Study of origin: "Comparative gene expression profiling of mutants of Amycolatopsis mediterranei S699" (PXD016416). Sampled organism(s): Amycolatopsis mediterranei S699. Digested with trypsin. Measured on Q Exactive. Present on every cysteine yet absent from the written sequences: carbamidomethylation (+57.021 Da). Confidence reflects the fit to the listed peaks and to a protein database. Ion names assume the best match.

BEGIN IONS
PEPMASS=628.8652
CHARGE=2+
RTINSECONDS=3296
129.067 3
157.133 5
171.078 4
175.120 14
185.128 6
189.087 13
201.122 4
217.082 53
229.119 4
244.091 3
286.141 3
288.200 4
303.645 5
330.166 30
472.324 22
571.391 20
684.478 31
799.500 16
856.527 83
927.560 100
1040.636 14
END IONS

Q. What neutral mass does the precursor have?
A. The value is 1255.716 Da, the product of (m/z − 1.00728) and 2.

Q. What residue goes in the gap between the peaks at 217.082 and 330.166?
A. Peak-to-peak difference 113.084; matches leucine or isoleucine (L/I), residue mass 113.084.

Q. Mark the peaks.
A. y1 = 175.120 | y2 = 288.200 | y4 = 472.324 | y5 = 571.391 | y6 = 684.478 | y7 = 799.500 | y8 = 856.527 | y9 = 927.560 | y10 = 1040.636 | b2 = 217.082 | b3 = 330.166 | a2 = 189.087 | internal AG = 129.067 | internal IA-CO = 157.133 | internal IA = 185.128 | internal DI-CO = 201.122 | internal DI = 229.119 | internal AGD = 244.091 | internal GDL = 286.141

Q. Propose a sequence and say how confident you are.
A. TDIAGDLVALIR
Posterior probability: 0.99

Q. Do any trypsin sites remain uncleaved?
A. No missed sites.

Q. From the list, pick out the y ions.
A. y1, y2, y4, y5, y6, y7, y8, y9 and y10.

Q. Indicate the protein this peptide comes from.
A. Hydrolase (RAM_29000, A0A9R0P0X1), residues 71 to 82.

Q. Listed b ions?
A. b2 and b3.